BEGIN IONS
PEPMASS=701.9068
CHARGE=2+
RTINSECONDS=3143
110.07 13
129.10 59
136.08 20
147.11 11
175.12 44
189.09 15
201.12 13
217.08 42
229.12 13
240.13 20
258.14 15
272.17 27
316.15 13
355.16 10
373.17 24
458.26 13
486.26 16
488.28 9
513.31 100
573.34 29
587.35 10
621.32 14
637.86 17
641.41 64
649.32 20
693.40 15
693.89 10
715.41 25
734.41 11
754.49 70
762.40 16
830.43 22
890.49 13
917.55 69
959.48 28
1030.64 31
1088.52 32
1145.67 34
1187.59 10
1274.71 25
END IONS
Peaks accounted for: 175.12 is y1+ +R; 513.31 is y4+ +PIQ; 641.41 is y5+ +K; 754.49 is y6+ +L; 917.55 is y7+ +Y; 1030.64 is y8+ +L; 1145.67 is y9+ +D; 573.34 is y9++; 1274.71 is y10+ +E; 637.86 is y10++; 258.14 is b2+ +KE; 373.17 is b3+ +D; 486.26 is b4+ +L; 649.32 is b5+ +Y; 762.40 is b6+ +L; 890.49 is b7+ +K; 240.13 is b2-H2O+; 355.16 is b3-H2O+; 458.26 is a4+; 621.32 is a5+; 734.41 is a6+; 201.12 is DL-CO internal; 229.12 is DL internal; 136.08 is immonium Y
Likeliest peptide: KEDLYLKPIQR, 0.99
PTMs: none
Precursor mass error: +0.7 ppm
Organism: Mus musculus
Neutral mass: 1401.799 Da
Stretches of unproven order: P8-Q10

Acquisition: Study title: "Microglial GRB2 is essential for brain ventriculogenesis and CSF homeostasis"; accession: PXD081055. The material is from Mus musculus. Recorded for this sample: material: whole brain; genotype: wild type (Grb2 fl/fl control). Digestion of the proteins employed trypsin. Precursors were fragmented using HCD; instrument: Q Exactive Plus.